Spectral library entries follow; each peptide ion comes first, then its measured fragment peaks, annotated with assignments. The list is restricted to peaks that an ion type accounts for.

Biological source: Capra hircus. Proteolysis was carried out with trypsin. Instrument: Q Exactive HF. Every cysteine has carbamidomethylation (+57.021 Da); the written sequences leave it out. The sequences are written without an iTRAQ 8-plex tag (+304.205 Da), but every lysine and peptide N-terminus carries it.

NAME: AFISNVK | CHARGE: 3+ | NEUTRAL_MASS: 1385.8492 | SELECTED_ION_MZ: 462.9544
              mass  RelativeIntensity         Annotation
           202.082              0.108            int. SN
           305.209              0.149            tag ion
           348.252              0.059                 a1
           376.246              1.000                 b1
           451.315              0.636                 y1
           495.320              0.266                 a2
           523.315              0.815                 b2
           550.383              0.104                 y2
           608.410              0.051                 a3
           636.399              0.107                 b3
           647.403              0.022             y3-NH3
           664.423              0.030                 y3
           705.419              0.110             b4-H2O
           723.431              0.039                 b4
           734.434              0.065             y4-NH3
           751.461              0.041                 y4
           819.461              0.012             b5-H2O
           837.474              0.080                 b5
$$$$
Confidence in the match: 98%

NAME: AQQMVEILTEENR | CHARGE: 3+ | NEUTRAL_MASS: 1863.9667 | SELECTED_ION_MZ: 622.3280
              mass  RelativeIntensity         Annotation
           101.071              0.449         immonium Q
           102.055              0.237         immonium E
           104.053              0.617         immonium M
           175.119              0.326                 y1
           215.139              0.130            int. LT
           229.119              0.149            int. VE
           272.136              0.258             y2-NH3
           289.164              0.227                 y2
           376.246              0.647                 b1
           418.206              0.193                 y3
           504.302              0.571                 b2
           547.253              0.193                 y4
           632.368              1.000                 b3
           648.290              0.800                 y5
           761.383              0.456                 y6
           763.409              0.530                 b4
           862.485              0.164                 b5
           874.465              0.140                 y7
           991.516              0.347                 b6
          1003.509              0.303                 y8
          1102.563              0.189                 y9
$$$$
Confidence in the match: 99%